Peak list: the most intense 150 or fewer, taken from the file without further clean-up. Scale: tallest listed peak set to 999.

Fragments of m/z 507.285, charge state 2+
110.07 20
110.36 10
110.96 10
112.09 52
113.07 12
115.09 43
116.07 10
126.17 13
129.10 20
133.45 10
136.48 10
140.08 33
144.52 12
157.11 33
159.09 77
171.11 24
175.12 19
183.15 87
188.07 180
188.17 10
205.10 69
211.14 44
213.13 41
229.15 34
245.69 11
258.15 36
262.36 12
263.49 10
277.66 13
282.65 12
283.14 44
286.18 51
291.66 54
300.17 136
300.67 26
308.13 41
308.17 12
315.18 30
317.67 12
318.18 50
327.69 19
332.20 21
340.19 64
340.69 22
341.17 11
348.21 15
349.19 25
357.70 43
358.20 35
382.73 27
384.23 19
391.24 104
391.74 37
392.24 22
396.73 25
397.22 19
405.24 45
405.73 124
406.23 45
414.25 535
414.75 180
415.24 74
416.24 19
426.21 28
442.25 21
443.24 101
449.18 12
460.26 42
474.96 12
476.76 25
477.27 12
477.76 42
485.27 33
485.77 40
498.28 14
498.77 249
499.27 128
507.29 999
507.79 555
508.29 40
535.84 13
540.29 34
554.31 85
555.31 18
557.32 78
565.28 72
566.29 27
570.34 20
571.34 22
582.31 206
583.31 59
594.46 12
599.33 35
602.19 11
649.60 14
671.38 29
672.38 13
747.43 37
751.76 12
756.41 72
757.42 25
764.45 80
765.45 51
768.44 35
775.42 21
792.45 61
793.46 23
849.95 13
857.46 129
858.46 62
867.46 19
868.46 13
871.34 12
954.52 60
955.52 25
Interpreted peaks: 112.09: imm. R-NH3, 159.09: imm. W, 205.10: y1, 258.15: b2, 286.18: y4^2+, 291.66: b5-NH3^2+, 300.17: b5^2+, 300.67: b5^2+ isotope, 315.18: b3, 318.18: y2, 340.19: b6-NH3^2+, 340.69: b6-NH3^2+ isotope, 396.73: b7-NH3^2+, 397.22: y3-H2O, 405.24: b7^2+, 415.24: y3, 416.24: y3 isotope, 426.21: b4-NH3, 443.24: b4, 498.28: p-H2O^2+, 498.77: p-NH3^2+, 499.27: p-NH3^2+ isotope, 507.29: p^2+, 507.79: p^2+ isotope, 508.29: p^2+ 2nd isotope, 554.31: y4-NH3, 555.31: y4-NH3 isotope, 571.34: y4, 582.31: b5-NH3, 583.31: b5-NH3 isotope, 599.33: b5, 756.41: y6, 757.42: y6 isotope, 792.45: b7-NH3, 793.46: b7-NH3 isotope, 857.46: y7, 858.46: y7 isotope
Proposed sequence: RTGQRPLW
Posterior probability: 99%
Modified residues: none
Elemental formula: C45H72N16O11
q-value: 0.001
From protein: Cytokine-inducible SH2-containing protein (CISH, Q9NSE2)
Taxon: Homo sapiens

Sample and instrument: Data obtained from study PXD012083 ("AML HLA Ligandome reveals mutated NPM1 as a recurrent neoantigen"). The analysed material came from Homo sapiens. Sample details: material: peripheral blood mononuclear cells; clinical group: acute myeloid leukemia; extract: HLA-bound peptides (immunoprecipitation). Undigested sample; no protease applied. The peptide ions were fragmented by HCD.